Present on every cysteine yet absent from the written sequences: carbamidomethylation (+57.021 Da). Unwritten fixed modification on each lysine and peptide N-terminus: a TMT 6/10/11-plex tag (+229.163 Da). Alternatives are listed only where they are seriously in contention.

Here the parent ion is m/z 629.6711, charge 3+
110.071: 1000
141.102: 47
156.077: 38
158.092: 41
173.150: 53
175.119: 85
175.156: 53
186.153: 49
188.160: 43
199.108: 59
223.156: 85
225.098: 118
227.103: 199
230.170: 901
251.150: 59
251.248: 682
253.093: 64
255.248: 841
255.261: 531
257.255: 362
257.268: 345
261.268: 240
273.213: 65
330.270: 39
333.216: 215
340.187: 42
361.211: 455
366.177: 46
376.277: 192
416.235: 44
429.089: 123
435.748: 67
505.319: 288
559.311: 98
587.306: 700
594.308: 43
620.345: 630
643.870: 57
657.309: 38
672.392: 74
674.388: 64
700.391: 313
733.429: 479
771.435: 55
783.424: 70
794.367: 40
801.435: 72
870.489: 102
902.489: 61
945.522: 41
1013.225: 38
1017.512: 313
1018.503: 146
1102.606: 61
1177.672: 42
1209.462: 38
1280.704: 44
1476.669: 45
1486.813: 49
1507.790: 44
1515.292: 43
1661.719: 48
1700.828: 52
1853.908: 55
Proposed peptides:
1. MPEITTDHLDEK: 99%
Share of listed intensity explained: 59%
Bond coverage: 10 of 11
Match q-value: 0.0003
Measured neutral mass: 1885.991 Da
Fragment assignments: imm H = 110.07 | tag ion = 230.17 | b3 = 587.31 | y3 = 620.35 | y4 = 733.43 | b1 = 361.21 | b7 = 1017.51 | b4 = 700.39 | y2 = 505.32 | a1 = 333.22 | PE internal = 227.10 | y1 = 376.28 | DH-28 internal = 225.10 | y5 = 870.49 | a3 = 559.31 | HL-28 internal = 223.16 | a4 = 672.39 | b5 = 801.44 | b5-18 = 783.42 | y5^2+ = 435.75 | DH internal = 253.09 | b6 = 902.49 | PE-28 internal = 199.11 | HL internal = 251.15 | DHL internal = 366.18 | y8^2+ = 594.31 | PEI internal = 340.19 | PEITTD internal = 657.31

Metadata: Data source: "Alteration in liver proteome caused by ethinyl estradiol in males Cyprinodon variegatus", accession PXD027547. The sample comes from Cyprinodon variegatus. Experimental condition: run type: fraction series; material: liver; sex: male; TMT mix: 5 ethinyl estradiol 100 ng/L pools and 5 solvent control (DMSO) pools; time: 7 days exposure. Enzyme: trypsin. Which instrument? LTQ Orbitrap Elite.